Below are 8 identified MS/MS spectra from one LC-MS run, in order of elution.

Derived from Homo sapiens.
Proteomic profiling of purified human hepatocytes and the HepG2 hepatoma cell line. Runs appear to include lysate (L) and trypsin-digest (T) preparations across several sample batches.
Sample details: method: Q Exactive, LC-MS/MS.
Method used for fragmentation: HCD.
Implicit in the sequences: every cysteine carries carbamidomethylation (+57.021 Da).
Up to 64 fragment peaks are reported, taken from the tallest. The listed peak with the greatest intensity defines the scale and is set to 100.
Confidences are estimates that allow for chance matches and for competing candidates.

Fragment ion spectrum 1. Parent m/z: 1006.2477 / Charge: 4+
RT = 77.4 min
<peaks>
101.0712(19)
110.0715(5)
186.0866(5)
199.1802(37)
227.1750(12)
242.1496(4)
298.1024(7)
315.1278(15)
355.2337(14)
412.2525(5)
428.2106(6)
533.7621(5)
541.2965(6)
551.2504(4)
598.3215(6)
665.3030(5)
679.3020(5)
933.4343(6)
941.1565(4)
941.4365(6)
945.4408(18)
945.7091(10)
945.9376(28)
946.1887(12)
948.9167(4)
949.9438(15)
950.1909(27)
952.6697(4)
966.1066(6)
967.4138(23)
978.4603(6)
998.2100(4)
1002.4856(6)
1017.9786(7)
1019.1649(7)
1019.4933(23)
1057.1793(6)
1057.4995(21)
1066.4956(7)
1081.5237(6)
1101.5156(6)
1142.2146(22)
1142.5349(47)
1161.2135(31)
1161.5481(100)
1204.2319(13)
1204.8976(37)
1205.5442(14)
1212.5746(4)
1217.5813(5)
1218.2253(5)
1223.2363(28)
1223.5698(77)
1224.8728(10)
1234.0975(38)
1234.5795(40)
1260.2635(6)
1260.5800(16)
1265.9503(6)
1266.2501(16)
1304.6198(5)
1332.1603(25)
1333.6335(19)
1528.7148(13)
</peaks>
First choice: LLQGEGPSANPSAHPVPTYAPARQPEPSAPTEGEEASGPK [probable]
Assignments:
<peaks>
101.0712(19) imm Q
110.0715(5) imm H
186.0866(5) ?
199.1802(37) a2
227.1750(12) b2
242.1496(4) ?
298.1024(7) ?
315.1278(15) QGE internal
355.2337(14) b3
412.2525(5) b4
428.2106(6) LQGE internal
533.7621(5) ?
541.2965(6) b5
551.2504(4) y11^2
598.3215(6) b6
665.3030(5) ?
679.3020(5) ?
933.4343(6) ?
941.1565(4) ?
941.4365(6) ?
945.4408(18) ?
945.7091(10) ?
945.9376(28) ?
946.1887(12) ?
948.9167(4) ?
949.9438(15) ?
950.1909(27) ?
952.6697(4) ?
966.1066(6) ?
967.4138(23) ?
978.4603(6) ?
998.2100(4) ?
1002.4856(6) ?
1017.9786(7) y20^2
1019.1649(7) y30^3
1019.4933(23) y30^3 iso1
1057.1793(6) y31^3
1057.4995(21) ?
1066.4956(7) ?
1081.5237(6) ?
1101.5156(6) y11
1142.2146(22) y34^3
1142.5349(47) ?
1161.2135(31) y35^3
1161.5481(100) y35^3 iso1
1204.2319(13) y36^3
1204.8976(37) ?
1205.5442(14) ?
1212.5746(4) ?
1217.5813(5) ?
1218.2253(5) ?
1223.2363(28) y37^3
1223.5698(77) y37^3 iso1
1224.8728(10) ?
1234.0975(38) y24^2
1234.5795(40) ?
1260.2635(6) b38^3
1260.5800(16) ?
1265.9503(6) y38^3
1266.2501(16) ?
1304.6198(5) ?
1332.1603(25) y26^2
1333.6335(19) ?
1528.7148(13) ?
</peaks>

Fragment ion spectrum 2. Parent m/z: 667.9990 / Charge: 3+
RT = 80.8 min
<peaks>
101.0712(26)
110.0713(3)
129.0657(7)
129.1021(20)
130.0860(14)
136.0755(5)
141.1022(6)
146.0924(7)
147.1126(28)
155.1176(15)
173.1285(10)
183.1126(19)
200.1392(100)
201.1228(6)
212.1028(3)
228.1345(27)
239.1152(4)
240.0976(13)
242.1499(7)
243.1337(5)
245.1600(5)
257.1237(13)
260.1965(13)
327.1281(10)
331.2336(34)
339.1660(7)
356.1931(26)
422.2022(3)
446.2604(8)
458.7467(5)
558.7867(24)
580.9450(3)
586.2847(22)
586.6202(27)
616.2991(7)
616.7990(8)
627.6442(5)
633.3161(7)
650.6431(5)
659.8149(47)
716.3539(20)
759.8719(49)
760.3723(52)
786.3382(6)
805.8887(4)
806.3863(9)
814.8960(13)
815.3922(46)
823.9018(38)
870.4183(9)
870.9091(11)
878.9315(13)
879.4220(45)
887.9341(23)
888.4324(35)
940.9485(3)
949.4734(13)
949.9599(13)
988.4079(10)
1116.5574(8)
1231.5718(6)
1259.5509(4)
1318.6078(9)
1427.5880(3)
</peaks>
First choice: NLQQSISDAEQRGEN[Deamidated]ALK [confident]
Assignments:
<peaks>
101.0712(26) imm Q
110.0713(3) ?
129.0657(7) ?
129.1021(20) y1-H2O
130.0860(14) y1-NH3
136.0755(5) ?
141.1022(6) ?
146.0924(7) ?
147.1126(28) y1
155.1176(15) ?
173.1285(10) SI-CO internal
183.1126(19) SI-H2O internal
200.1392(100) a2
201.1228(6) SI internal
212.1028(3) ?
228.1345(27) b2
239.1152(4) ?
240.0976(13) ?
242.1499(7) LQ internal
243.1337(5) ?
245.1600(5) ?
257.1237(13) QQ internal
260.1965(13) y2
327.1281(10) ?
331.2336(34) y3
339.1660(7) b3-NH3
356.1931(26) b3
422.2022(3) ?
446.2604(8) y4
458.7467(5) y8^2
558.7867(24) y10^2
580.9450(3) ?
586.2847(22) ?
586.6202(27) ?
616.2991(7) y11^2
616.7990(8) y11^2 iso1
627.6442(5) ?
633.3161(7) ?
650.6431(5) ?
659.8149(47) y12^2
716.3539(20) y13^2
759.8719(49) y14^2
760.3723(52) y14^2 iso1
786.3382(6) ?
805.8887(4) ?
806.3863(9) ?
814.8960(13) y15-H2O^2
815.3922(46) y15-NH3^2
823.9018(38) y15^2
870.4183(9) ?
870.9091(11) ?
878.9315(13) y16-H2O^2
879.4220(45) y16-NH3^2
887.9341(23) y16^2
888.4324(35) y16^2 iso1
940.9485(3) ?
949.4734(13) ?
949.9599(13) ?
988.4079(10) ?
1116.5574(8) y10
1231.5718(6) ?
1259.5509(4) ?
1318.6078(9) y12
1427.5880(3) ?
</peaks>

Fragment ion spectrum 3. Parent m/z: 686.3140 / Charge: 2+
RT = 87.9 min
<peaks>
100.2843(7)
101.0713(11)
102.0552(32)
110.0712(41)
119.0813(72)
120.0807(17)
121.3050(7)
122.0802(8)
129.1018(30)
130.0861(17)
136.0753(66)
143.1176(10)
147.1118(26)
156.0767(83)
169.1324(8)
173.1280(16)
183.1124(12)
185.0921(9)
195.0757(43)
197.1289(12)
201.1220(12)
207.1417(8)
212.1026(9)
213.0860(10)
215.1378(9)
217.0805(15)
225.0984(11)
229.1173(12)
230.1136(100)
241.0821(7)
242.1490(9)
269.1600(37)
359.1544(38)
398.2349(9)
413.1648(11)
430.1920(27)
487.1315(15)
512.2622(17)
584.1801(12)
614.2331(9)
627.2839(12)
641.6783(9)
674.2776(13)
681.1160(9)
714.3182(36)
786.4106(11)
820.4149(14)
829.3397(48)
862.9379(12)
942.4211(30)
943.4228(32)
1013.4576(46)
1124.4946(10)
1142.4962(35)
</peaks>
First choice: TQEALDSDGWLH [confident]
Assignments:
<peaks>
100.2843(7) ?
101.0713(11) imm Q
102.0552(32) imm E
110.0712(41) imm H
119.0813(72) ?
120.0807(17) ?
121.3050(7) ?
122.0802(8) ?
129.1018(30) ?
130.0861(17) ?
136.0753(66) ?
143.1176(10) ?
147.1118(26) ?
156.0767(83) y1
169.1324(8) ?
173.1280(16) ?
183.1124(12) ?
185.0921(9) ?
195.0757(43) ?
197.1289(12) ?
201.1220(12) LD-CO internal
207.1417(8) ?
212.1026(9) b2-H2O
213.0860(10) b2-NH3
215.1378(9) ?
217.0805(15) ?
225.0984(11) ?
229.1173(12) LD internal
230.1136(100) b2
241.0821(7) ?
242.1490(9) ?
269.1600(37) y2
359.1544(38) b3
398.2349(9) ?
413.1648(11) b4-NH3
430.1920(27) b4
487.1315(15) ?
512.2622(17) y4
584.1801(12) ?
614.2331(9) ?
627.2839(12) y5
641.6783(9) ?
674.2776(13) ?
681.1160(9) ?
714.3182(36) y6
786.4106(11) ?
820.4149(14) ?
829.3397(48) y7
862.9379(12) ?
942.4211(30) y8
943.4228(32) y8 iso1
1013.4576(46) y9
1124.4946(10) y10-H2O
1142.4962(35) y10
</peaks>

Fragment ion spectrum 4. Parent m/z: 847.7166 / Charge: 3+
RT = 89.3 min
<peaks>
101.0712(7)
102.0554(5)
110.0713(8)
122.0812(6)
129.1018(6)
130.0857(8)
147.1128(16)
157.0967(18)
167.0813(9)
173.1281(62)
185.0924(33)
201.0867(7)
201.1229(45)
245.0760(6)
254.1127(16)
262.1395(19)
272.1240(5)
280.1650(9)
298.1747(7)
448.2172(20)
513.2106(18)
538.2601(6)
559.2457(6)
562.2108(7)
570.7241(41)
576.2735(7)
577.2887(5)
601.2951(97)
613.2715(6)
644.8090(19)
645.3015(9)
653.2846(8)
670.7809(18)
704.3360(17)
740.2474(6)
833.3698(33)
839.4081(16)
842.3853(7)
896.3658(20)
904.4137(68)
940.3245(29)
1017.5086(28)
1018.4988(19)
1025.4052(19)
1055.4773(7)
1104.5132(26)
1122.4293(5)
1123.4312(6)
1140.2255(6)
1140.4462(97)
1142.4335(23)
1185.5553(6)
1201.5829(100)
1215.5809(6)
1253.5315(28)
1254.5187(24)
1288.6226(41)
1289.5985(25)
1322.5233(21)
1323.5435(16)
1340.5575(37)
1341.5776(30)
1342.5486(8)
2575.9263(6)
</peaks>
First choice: TVAEHDDQEDISPSLAEQQWDK [confident]
Assignments:
<peaks>
101.0712(7) imm Q
102.0554(5) imm E
110.0713(8) imm H
122.0812(6) ?
129.1018(6) y1-H2O
130.0857(8) y1-NH3
147.1128(16) y1
157.0967(18) SP-CO internal
167.0813(9) SP-H2O internal
173.1281(62) a2
185.0924(33) SP internal
201.0867(7) AE internal
201.1229(45) b2
245.0760(6) ED internal
254.1127(16) SPS-H2O internal
262.1395(19) y2
272.1240(5) SPS internal
280.1650(9) ISP-H2O internal
298.1747(7) ISP internal
448.2172(20) y3
513.2106(18) b9^2
538.2601(6) b5
559.2457(6) y4-NH3
562.2108(7) b10-NH3^2
570.7241(41) b10^2
576.2735(7) y4
577.2887(5) ?
601.2951(97) y10^2
613.2715(6) ?
644.8090(19) y11^2
645.3015(9) ?
653.2846(8) b6
670.7809(18) b12^2
704.3360(17) y5
740.2474(6) ?
833.3698(33) y6
839.4081(16) ?
842.3853(7) ?
896.3658(20) b8
904.4137(68) y7
940.3245(29) ?
1017.5086(28) y8
1018.4988(19) ?
1025.4052(19) b9
1055.4773(7) ?
1104.5132(26) y9
1122.4293(5) b10-H2O
1123.4312(6) b10-H2O iso1
1140.2255(6) ?
1140.4462(97) b10
1142.4335(23) ?
1185.5553(6) ?
1201.5829(100) y10
1215.5809(6) ?
1253.5315(28) b11
1254.5187(24) ?
1288.6226(41) y11
1289.5985(25) ?
1322.5233(21) ?
1323.5435(16) b12-NH3
1340.5575(37) b12
1341.5776(30) ?
1342.5486(8) ?
2575.9263(6) ?
</peaks>

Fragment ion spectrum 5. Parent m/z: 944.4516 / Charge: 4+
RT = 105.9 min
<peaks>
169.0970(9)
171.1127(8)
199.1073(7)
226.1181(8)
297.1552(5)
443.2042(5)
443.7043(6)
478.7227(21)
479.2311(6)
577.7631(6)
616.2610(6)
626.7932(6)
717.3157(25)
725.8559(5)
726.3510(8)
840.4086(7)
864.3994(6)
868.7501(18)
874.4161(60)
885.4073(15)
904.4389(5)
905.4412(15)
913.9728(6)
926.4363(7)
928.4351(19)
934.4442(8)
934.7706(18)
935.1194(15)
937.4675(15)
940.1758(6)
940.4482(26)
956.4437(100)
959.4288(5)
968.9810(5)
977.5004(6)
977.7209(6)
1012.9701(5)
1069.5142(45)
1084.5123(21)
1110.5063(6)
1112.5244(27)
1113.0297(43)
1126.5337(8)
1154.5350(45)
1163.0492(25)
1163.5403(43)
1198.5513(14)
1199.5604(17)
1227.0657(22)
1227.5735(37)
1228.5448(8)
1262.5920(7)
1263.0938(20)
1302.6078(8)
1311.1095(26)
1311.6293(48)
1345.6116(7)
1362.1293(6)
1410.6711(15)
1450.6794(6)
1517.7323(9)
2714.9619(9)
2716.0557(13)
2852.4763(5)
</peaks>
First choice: SRNEETPAAPTPAGATGGSSAWLDSSSENRGLGSELSK [probable]
Assignments:
<peaks>
169.0970(9) PA internal
171.1127(8) GL internal
199.1073(7) TP internal
226.1181(8) PAG internal
297.1552(5) PAGA internal
443.2042(5) b8^2
443.7043(6) b8^2 iso1
478.7227(21) b9^2
479.2311(6) ?
577.7631(6) b11^2
616.2610(6) b5
626.7932(6) ?
717.3157(25) b6
725.8559(5) b15^2
726.3510(8) b15^2 iso1
840.4086(7) ?
864.3994(6) ?
868.7501(18) ?
874.4161(60) y27^3
885.4073(15) b8
904.4389(5) ?
905.4412(15) ?
913.9728(6) ?
926.4363(7) ?
928.4351(19) ?
934.4442(8) ?
934.7706(18) ?
935.1194(15) ?
937.4675(15) ?
940.1758(6) precursor-NH3^4
940.4482(26) y29^3
956.4437(100) b9
959.4288(5) ?
968.9810(5) ?
977.5004(6) ?
977.7209(6) ?
1012.9701(5) ?
1069.5142(45) ?
1084.5123(21) ?
1110.5063(6) ?
1112.5244(27) y22^2
1113.0297(43) y22^2 iso1
1126.5337(8) ?
1154.5350(45) b11
1163.0492(25) b24^2
1163.5403(43) ?
1198.5513(14) y24^2
1199.5604(17) ?
1227.0657(22) y25^2
1227.5735(37) y25^2 iso1
1228.5448(8) ?
1262.5920(7) y26^2
1263.0938(20) y26^2 iso1
1302.6078(8) y27-NH3^2
1311.1095(26) y27^2
1311.6293(48) ?
1345.6116(7) ?
1362.1293(6) ?
1410.6711(15) ?
1450.6794(6) b15
1517.7323(9) ?
2714.9619(9) ?
2716.0557(13) ?
2852.4763(5) ?
</peaks>

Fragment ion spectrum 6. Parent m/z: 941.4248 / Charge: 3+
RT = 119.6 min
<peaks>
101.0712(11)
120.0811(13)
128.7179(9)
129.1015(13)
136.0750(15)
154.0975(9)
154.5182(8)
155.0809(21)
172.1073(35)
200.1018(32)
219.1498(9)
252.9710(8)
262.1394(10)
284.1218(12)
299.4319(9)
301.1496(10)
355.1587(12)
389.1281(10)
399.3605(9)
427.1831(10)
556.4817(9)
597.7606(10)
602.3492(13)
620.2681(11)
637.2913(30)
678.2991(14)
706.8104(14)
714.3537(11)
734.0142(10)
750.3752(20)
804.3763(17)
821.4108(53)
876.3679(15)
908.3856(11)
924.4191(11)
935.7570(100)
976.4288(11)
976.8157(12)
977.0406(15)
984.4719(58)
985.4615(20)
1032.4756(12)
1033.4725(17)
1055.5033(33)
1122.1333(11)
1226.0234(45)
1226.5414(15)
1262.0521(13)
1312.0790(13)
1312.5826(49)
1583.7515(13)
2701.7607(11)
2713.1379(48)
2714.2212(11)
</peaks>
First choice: QATASDDASQHQGGGGGELAYALNNFDK [probable]
Assignments:
<peaks>
101.0712(11) a1
120.0811(13) imm F
128.7179(9) ?
129.1015(13) y1-H2O
136.0750(15) imm Y
154.0975(9) ?
154.5182(8) ?
155.0809(21) ?
172.1073(35) a2
200.1018(32) b2
219.1498(9) ?
252.9710(8) ?
262.1394(10) y2
284.1218(12) b3-NH3
299.4319(9) ?
301.1496(10) b3
355.1587(12) b4-NH3
389.1281(10) ASDD internal
399.3605(9) ?
427.1831(10) ?
556.4817(9) ?
597.7606(10) ?
602.3492(13) ?
620.2681(11) y5-NH3
637.2913(30) y5
678.2991(14) ?
706.8104(14) ?
714.3537(11) ?
734.0142(10) ?
750.3752(20) y6
804.3763(17) y7-NH3
821.4108(53) y7
876.3679(15) ?
908.3856(11) ?
924.4191(11) ?
935.7570(100) ?
976.4288(11) ?
976.8157(12) ?
977.0406(15) ?
984.4719(58) y8
985.4615(20) ?
1032.4756(12) ?
1033.4725(17) ?
1055.5033(33) y9
1122.1333(11) ?
1226.0234(45) y24^2
1226.5414(15) ?
1262.0521(13) ?
1312.0790(13) y26^2
1312.5826(49) ?
1583.7515(13) ?
2701.7607(11) ?
2713.1379(48) ?
2714.2212(11) ?
</peaks>

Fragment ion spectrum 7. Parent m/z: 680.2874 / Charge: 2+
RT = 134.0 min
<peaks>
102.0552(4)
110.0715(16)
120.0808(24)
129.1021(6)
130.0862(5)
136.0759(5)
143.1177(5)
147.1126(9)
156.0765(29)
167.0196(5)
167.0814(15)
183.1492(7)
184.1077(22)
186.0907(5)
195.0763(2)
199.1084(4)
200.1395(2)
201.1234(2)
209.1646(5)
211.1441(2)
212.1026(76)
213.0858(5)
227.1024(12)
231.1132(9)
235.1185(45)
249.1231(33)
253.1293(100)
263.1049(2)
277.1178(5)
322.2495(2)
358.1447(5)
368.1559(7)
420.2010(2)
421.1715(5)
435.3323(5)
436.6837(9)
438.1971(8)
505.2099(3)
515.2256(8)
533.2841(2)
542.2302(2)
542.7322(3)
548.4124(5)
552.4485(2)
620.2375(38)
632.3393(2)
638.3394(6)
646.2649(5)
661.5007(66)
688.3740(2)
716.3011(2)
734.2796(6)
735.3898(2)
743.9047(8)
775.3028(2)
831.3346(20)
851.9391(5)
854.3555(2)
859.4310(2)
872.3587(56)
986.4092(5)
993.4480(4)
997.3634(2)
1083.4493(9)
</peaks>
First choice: EFPNPEMFDPH [confident]
Assignments:
<peaks>
102.0552(4) a1
110.0715(16) imm H
120.0808(24) imm F
129.1021(6) ?
130.0862(5) ?
136.0759(5) ?
143.1177(5) ?
147.1126(9) ?
156.0765(29) y1
167.0196(5) ?
167.0814(15) ?
183.1492(7) ?
184.1077(22) PN-CO internal
186.0907(5) ?
195.0763(2) ?
199.1084(4) PE-CO internal
200.1395(2) ?
201.1234(2) ?
209.1646(5) ?
211.1441(2) ?
212.1026(76) PN internal
213.0858(5) DP internal
227.1024(12) PE internal
231.1132(9) ?
235.1185(45) y2-H2O
249.1231(33) a2
253.1293(100) y2
263.1049(2) ?
277.1178(5) b2
322.2495(2) ?
358.1447(5) PEM internal
368.1559(7) y3
420.2010(2) ?
421.1715(5) ?
435.3323(5) ?
436.6837(9) y7^2
438.1971(8) PNPE internal
505.2099(3) PEMF internal
515.2256(8) y4
533.2841(2) ?
542.2302(2) y9^2
542.7322(3) ?
548.4124(5) ?
552.4485(2) ?
620.2375(38) PEMFD internal
632.3393(2) ?
638.3394(6) ?
646.2649(5) y5
661.5007(66) ?
688.3740(2) ?
716.3011(2) PNPEMF internal
734.2796(6) ?
735.3898(2) ?
743.9047(8) ?
775.3028(2) y6
831.3346(20) ?
851.9391(5) ?
854.3555(2) y7-H2O
859.4310(2) ?
872.3587(56) y7
986.4092(5) y8
993.4480(4) ?
997.3634(2) ?
1083.4493(9) y9
</peaks>

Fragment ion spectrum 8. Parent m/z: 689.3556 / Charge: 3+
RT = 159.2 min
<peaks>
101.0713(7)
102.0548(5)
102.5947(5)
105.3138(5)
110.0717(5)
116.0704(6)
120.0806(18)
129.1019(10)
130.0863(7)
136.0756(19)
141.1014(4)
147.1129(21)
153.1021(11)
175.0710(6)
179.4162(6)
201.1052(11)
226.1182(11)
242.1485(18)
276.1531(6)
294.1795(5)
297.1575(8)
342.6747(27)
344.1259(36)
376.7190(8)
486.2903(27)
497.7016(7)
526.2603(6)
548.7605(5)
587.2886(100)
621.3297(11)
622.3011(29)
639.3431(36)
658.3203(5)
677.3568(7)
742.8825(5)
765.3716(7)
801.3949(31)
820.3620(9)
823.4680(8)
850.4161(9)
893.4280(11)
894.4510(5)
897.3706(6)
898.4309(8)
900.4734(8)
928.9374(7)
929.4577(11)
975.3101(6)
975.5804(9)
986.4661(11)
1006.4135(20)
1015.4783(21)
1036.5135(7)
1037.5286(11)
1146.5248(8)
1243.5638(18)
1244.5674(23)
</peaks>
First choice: PQAAASLLAPMDVGEEPLEK [confident]
Assignments:
<peaks>
101.0713(7) imm Q
102.0548(5) imm E
102.5947(5) ?
105.3138(5) ?
110.0717(5) ?
116.0704(6) ?
120.0806(18) ?
129.1019(10) y1-H2O
130.0863(7) y1-NH3
136.0756(19) ?
141.1014(4) ?
147.1129(21) y1
153.1021(11) ?
175.0710(6) ?
179.4162(6) ?
201.1052(11) ?
226.1182(11) b2
242.1485(18) ?
276.1531(6) y2
294.1795(5) ?
297.1575(8) b3
342.6747(27) ?
344.1259(36) PMD internal
376.7190(8) ?
486.2903(27) y4
497.7016(7) ?
526.2603(6) b6
548.7605(5) ?
587.2886(100) ?
621.3297(11) b7-H2O
622.3011(29) y11^2
639.3431(36) b7
658.3203(5) ?
677.3568(7) ?
742.8825(5) ?
765.3716(7) ?
801.3949(31) y7
820.3620(9) ?
823.4680(8) b9
850.4161(9) ?
893.4280(11) ?
894.4510(5) ?
897.3706(6) ?
898.4309(8) ?
900.4734(8) y8
928.9374(7) ?
929.4577(11) ?
975.3101(6) ?
975.5804(9) ?
986.4661(11) ?
1006.4135(20) ?
1015.4783(21) y9
1036.5135(7) ?
1037.5286(11) ?
1146.5248(8) y10
1243.5638(18) y11
1244.5674(23) y11 iso1
</peaks>